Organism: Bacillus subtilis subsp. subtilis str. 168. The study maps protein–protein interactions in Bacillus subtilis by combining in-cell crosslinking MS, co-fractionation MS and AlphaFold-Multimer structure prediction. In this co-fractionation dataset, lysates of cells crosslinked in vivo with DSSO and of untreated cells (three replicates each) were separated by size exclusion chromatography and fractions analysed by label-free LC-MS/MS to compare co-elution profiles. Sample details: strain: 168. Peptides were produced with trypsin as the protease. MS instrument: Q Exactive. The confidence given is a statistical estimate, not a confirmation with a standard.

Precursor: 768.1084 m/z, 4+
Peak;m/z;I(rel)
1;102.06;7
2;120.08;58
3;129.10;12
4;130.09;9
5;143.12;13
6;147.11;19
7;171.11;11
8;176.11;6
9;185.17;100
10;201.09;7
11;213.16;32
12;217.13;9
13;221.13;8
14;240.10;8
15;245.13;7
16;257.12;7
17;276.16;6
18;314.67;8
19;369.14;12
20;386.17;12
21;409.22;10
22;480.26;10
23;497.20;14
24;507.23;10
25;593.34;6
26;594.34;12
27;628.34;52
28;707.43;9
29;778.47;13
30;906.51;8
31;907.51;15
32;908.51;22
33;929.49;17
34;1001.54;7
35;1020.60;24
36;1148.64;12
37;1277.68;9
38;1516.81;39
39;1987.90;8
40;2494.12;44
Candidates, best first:
#1 LVFTDPFFDHDTN(-17.03)DFEEELRPFVEK 0.30
Neutral mass: 3068.404 Da
Fragment matches: imm. E (102.06), imm. F (120.08), y(1)-H2O (129.10), y(1)-NH3 (130.09), y(1) (147.11), a(2) (185.17), b(2) (213.16), PF-CO internal (217.13), PF internal (245.13), y(2) (276.16), DPFF internal (507.23), y(16) (1987.90), y(20) (2494.12)